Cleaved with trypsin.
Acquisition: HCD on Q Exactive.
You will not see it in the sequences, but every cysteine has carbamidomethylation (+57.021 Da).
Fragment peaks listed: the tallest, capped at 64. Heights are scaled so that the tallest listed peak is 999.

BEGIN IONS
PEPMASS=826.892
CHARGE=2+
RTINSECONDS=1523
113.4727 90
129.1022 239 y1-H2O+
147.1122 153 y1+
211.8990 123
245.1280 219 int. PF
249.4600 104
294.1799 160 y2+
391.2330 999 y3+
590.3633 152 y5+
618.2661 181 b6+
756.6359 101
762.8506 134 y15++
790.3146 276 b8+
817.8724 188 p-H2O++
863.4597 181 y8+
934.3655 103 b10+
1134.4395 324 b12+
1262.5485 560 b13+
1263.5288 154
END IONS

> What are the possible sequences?
KGSDETGDGSEAKPFK
Conf.: secure

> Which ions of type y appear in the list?
y1, y2, y3, y5, y8 and y15.